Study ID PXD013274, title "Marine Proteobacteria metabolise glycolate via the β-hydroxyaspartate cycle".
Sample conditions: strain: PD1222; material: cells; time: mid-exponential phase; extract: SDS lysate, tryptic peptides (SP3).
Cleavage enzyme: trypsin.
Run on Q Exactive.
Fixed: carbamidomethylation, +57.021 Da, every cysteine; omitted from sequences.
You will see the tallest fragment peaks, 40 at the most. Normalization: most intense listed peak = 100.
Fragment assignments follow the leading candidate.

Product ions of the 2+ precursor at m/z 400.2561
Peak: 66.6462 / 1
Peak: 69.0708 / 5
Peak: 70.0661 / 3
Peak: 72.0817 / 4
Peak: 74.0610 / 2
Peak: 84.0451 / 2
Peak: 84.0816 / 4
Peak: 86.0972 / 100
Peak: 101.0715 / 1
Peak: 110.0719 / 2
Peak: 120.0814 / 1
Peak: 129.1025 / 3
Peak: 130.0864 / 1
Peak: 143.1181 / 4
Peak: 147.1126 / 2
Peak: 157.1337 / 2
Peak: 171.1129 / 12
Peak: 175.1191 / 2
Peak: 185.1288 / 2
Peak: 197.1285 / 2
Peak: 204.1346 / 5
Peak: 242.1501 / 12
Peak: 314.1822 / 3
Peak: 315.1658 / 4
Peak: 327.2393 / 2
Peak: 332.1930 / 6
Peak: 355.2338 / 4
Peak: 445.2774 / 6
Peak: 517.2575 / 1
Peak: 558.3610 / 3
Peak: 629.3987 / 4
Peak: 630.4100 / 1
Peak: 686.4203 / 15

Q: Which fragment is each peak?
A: 147.1126: y1 +K, 204.1346: y2 +G, 332.1930: y3 +Q, 445.2774: y4 +L, 558.3610: y5 +L, 629.3987: y6 +A, 686.4203: y7 +G, 171.1129: b2 +IG, 242.1501: b3 +A, 355.2338: b4 +L, 129.1025: y1-18, 130.0864: y1-17, 314.1822: y3-18, 315.1658: y3-17, 143.1181: a2, 327.2393: a4, 157.1337: internal-AL-28, 185.1288: internal-AL, 84.0451: Q-17 immonium, 84.0816: K-17 immonium, 86.0972: L/I immonium, 101.0715: Q immonium

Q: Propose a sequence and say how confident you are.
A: IGALLQGK 99%

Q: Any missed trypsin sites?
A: It has none.

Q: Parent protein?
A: Alanine--tRNA ligase (alaS, A1AZL6), residues 234 to 241.